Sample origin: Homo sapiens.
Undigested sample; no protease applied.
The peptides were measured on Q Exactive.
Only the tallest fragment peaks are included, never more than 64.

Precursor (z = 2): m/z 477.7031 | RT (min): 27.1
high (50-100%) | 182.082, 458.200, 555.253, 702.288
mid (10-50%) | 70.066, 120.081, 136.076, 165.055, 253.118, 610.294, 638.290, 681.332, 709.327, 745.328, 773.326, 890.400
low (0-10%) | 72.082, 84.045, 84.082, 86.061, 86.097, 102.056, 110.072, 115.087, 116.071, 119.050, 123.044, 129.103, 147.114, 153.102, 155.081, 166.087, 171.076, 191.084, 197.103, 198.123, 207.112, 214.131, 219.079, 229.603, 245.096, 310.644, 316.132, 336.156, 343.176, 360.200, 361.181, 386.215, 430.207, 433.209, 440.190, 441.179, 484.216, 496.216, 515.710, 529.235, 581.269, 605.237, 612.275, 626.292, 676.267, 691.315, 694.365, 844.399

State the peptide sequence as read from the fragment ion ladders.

For the precursor at m/z 477.7031 in charge state 2+, the neutral mass is 953.392 Da.

b series (read from the N-terminus; start 1.007, a proton):
b2 214.131: +213.124 = a gap, perhaps G + R, or N + V
b3 343.176: +129.045 = E
b4 458.200: +115.024 = D
b5 555.253: +97.053 = P
b6 702.288: +147.035 = M(+15.99)
b7 773.326: +71.038 = A
What is left from the last b ion to MH+ less water: 163.06 = Y

Sequence with mass gaps: (213.124 Da)EDPM[Oxidation]AY.

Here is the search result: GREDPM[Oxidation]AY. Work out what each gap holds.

GR weighs 213.123, for the gap of 213.124.
The whole peptide comes to 953.391 Da, against 953.392 measured.

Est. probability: 99%
Labelled peaks: 182.08 = y1+, 253.12 = y2+, 214.13 = b2+, 343.18 = b3+, 458.20 = b4+, 229.60 = b4++, 555.25 = b5+, 702.29 = b6+, 773.33 = b7+, 336.16 = y3-CH4SO+, 433.21 = y4-CH4SO+, 197.10 = b2-NH3+, 440.19 = b4-H2O+, 638.29 = b6-CH4SO+, 709.33 = b7-CH4SO+, 430.21 = a4+, 745.33 = a7+, 191.08 = int M[Oxidation]A-CO, 219.08 = int M[Oxidation]A, 245.10 = int PM[Oxidation], 316.13 = int PM[Oxidation]A, 70.07 = imm. P, 84.05 = imm. E-H2O, 102.06 = imm. E, 136.08 = imm. Y